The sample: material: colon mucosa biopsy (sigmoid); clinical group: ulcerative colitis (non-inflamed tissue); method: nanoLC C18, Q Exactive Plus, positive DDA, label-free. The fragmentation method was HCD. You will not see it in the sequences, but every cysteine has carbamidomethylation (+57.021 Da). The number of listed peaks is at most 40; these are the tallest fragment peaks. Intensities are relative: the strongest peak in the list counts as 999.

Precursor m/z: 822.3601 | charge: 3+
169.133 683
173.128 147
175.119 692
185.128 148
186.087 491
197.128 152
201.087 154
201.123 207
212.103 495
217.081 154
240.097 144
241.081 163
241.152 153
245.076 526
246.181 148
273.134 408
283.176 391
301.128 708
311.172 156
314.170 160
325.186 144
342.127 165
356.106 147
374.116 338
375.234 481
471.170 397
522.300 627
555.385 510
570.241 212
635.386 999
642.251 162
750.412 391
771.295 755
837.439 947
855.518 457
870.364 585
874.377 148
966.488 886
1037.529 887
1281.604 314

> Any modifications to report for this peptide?
Nope.

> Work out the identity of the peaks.
173.128 = int. SI-CO, 175.119 = y1, 186.087 = int. GQ, 201.087 = int. EA, 201.123 = int. SI, 217.081 = int. ES, 245.076 = int. ED, 273.134 = a2, 301.128 = b2, 342.127 = int. PED, 356.106 = int. EDE-H2O, 374.116 = int. EDE, 375.234 = y3, 471.170 = int. PEDE, 522.300 = y4, 570.241 = int. PEDEV, 635.386 = y5, 642.251 = b5, 750.412 = y6, 771.295 = b6, 837.439 = y7, 870.364 = b7, 966.488 = y8, 1037.529 = y9, 1281.604 = y11

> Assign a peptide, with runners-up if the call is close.
HYPEDEVGQEDEAESDIFSIR
How sure: very high

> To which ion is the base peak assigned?
At m/z 635.386 the ion is y5, which denotes the last 5 residues (IFSIR), charge 1+.

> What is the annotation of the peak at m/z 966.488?
The m/z 966.488 peak is y8, meaning the last 8 residues (ESDIFSIR), charge 1+.